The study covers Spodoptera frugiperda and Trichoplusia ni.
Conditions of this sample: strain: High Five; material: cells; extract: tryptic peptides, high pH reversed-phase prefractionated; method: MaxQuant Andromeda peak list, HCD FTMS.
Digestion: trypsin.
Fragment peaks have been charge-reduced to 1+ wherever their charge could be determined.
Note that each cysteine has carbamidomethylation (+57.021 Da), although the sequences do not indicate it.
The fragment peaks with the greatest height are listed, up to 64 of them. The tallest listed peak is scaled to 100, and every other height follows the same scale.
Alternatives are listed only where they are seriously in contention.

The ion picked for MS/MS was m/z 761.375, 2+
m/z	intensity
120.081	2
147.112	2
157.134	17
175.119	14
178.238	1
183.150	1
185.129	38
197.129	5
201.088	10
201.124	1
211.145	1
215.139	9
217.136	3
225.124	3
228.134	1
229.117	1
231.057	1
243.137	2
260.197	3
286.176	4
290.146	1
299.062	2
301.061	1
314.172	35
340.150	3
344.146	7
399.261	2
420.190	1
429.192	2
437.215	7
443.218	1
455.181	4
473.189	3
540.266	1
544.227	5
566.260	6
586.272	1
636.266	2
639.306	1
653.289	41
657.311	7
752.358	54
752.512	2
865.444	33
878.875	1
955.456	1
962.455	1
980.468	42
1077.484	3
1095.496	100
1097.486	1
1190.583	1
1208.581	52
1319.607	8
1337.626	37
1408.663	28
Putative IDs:
- LAEIDDIVSEFDR 0.50
- IAEIDDIVSEFDR 0.50
I/L variants: identical fragment masses.
Labelled peaks (best match):
- 175.119: y1+
- 290.146: y2+
- 437.215: y3+
- 566.260: y4+
- 653.289: y5+
- 752.358: y6+
- 865.444: y7+
- 980.468: y8+
- 1095.496: y9+
- 1208.581: y10+
- 1337.626: y11+
- 1408.663: y12+
- 185.129: b2+
- 314.172: b3+
- 657.311: b6+
- 420.190: y3-NH3+
- 636.266: y5-NH3+
- 962.455: y8-H2O+
- 1077.484: y9-H2O+
- 1319.607: y11-H2O+
- 157.134: a2+
- 286.176: a3+
- 201.088: internal-AE
- 201.124: internal-ID-CO
- 229.117: internal-ID
- 344.146: internal-IDD
- 473.189: internal-EIDD
- 120.081: imm F